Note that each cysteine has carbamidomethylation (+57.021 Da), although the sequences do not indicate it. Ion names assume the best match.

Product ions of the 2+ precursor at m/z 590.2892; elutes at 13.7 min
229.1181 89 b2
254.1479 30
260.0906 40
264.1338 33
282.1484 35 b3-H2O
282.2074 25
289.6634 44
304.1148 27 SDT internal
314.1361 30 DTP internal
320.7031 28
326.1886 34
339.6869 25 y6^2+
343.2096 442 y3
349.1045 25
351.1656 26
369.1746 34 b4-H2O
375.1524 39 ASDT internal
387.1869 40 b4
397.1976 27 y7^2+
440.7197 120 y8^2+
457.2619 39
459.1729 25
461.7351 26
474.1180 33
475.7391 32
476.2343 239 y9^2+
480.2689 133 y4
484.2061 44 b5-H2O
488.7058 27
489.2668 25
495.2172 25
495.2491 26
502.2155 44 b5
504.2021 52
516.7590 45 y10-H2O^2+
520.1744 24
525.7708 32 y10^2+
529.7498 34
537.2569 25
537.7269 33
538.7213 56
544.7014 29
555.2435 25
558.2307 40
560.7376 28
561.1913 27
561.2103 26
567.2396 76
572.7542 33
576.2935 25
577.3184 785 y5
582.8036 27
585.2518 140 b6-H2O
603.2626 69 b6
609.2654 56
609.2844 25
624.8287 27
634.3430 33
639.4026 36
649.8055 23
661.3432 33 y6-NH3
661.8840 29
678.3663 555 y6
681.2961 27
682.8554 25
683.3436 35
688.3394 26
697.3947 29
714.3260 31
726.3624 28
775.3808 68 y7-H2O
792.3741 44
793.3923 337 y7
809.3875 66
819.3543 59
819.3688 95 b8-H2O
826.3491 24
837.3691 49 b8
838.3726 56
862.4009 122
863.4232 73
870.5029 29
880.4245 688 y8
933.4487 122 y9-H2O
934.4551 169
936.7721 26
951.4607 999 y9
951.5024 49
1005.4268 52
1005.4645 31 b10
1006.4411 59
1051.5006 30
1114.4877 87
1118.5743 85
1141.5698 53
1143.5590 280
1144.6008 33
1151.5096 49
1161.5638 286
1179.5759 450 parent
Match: EVASDTPHPAR
ID confidence: 99%
Not ruled out: none close
Modifications: none
Elemental formula: C49H78N16O18
Precursor error: -3.5 ppm
Explained intensity: 64%
Cleavages seen: 9 of 10
Organism: Escherichia coli
Specificity: one end was not made by the enzyme

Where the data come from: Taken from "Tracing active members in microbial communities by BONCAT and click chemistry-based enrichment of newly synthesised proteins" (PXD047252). Species in the dataset: Saccharomyces cerevisiae and Escherichia coli str. K-12 substr. W3110. Sample conditions: extract: newly synthesised protein eluate (amino acid-blocked streptavidin beads). Proteins were digested with trypsin. Acquisition instrument: Bruker Daltonics timsTOF series.